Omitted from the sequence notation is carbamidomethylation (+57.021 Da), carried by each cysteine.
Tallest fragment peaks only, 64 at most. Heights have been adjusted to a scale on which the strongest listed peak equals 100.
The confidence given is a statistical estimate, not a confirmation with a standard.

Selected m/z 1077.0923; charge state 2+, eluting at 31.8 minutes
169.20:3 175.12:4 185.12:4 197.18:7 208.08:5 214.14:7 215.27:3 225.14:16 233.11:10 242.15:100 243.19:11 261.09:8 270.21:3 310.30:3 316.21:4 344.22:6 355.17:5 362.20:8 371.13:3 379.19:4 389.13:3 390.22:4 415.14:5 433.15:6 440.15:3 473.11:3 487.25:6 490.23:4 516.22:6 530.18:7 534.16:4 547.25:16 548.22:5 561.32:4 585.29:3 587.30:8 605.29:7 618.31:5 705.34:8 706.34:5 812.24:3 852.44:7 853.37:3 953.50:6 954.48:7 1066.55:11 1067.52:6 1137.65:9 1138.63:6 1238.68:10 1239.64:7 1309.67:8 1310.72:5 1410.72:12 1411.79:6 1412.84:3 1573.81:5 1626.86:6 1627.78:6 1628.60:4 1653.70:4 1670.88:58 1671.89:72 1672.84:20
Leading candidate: LQIKPYTATALTFSAPAFGR
Match confidence: confident
Calculated monoisotopic mass: 2152.1681 Da; Share of listed intensity explained: 68%; Bonds covered: 16 of 19; Measured neutral mass: 2152.170 Da
Fragment matches: 175.12 = y1 | 379.19 = y3 | 547.25 = y5 | 618.31 = y6 | 705.34 = y7 | 852.44 = y8 | 953.50 = y9 | 1066.55 = y10 | 1137.65 = y11 | 1238.68 = y12 | 1309.67 = y13 | 1410.72 = y14 | 1573.81 = y15 | 1670.88 = y16 | 242.15 = b2 | 355.17 = b3 | 362.20 = y3-17 | 433.15 = y4-17 | 530.18 = y5-17 | 225.14 = b2-17 | 548.22 = y5 isotope | 853.37 = y8 isotope | 1067.52 = y10 isotope | 1138.63 = y11 isotope | 1239.64 = y12 isotope | 1310.72 = y13 isotope | 1411.79 = y14 isotope | 1671.89 = y16 isotope

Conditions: The sample originates from Chlamydomonas reinhardtii. The protease here was trypsin. The mass spectrometer was Orbitrap Fusion Lumos. Fragments were measured at unit resolution, so match them within 0.5 m/z.